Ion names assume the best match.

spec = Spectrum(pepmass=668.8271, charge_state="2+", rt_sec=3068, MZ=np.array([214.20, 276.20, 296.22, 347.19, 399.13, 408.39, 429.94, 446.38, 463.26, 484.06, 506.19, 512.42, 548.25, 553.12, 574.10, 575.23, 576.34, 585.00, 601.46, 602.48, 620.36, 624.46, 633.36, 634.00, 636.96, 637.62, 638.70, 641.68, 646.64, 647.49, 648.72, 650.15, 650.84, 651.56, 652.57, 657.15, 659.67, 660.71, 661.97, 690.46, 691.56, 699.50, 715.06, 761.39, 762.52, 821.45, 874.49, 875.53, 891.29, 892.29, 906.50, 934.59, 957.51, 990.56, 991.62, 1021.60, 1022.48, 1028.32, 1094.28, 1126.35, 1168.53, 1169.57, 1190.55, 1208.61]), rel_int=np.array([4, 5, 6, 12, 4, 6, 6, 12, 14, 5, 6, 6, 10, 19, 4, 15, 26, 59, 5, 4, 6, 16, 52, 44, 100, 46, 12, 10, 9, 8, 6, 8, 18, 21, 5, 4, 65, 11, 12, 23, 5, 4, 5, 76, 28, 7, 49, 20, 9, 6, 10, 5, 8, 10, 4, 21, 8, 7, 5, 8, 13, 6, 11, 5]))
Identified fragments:
y2+ +EK	276.20
y3+ +A	347.19
y4+ +V	446.38
y5+ +E	575.23
y6+ +D	690.46
y7+ +A	761.39
y8+ +I	874.49
y9+ +M(ox)	1021.60
y10+ +F	1168.53
y10++	585.00
y11++ +P	633.36
b4+	463.26
b5+ +I	576.34
b8+ +ADE	891.29
b9+ +V	990.56
b11+ +AE	1190.55
y11-H2O++	624.46
a5+	548.25
prec-H2O++	659.67
y6+ M+1	691.56
y8+ M+1	875.53
b8+ M+1	892.29
b9+ M+1	991.62
y9+ M+1	1022.48
y10+ M+1	1169.57
Top hit: APFM(ox)IADEVAEK, probability 99%
Molecular formula: C59H93N13O20S; Cleavages seen: 11 of 11; Protein: Arginine--tRNA ligase (argS, A0A1M5ZLJ9); Protein's organism: Butyrivibrio fibrisolvens; Stretches of unproven order: none

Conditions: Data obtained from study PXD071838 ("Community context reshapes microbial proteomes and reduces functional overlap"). Pellets sonicated, supernatant proteins enriched with StrataClean beads; SDS-PAGE lanes cut and in-gel digested (pairwise pellets: S-Trap plus basic pH RP fractionation). C18 nanoLC 100 min gradient, CID on LTQ Orbitrap, Orbitrap Velos Pro or Orbitrap Elite. Proteins were subjected to digestion with trypsin. MS/MS fragmentation: CID. The fragment scans are low resolution (about ±0.5 m/z).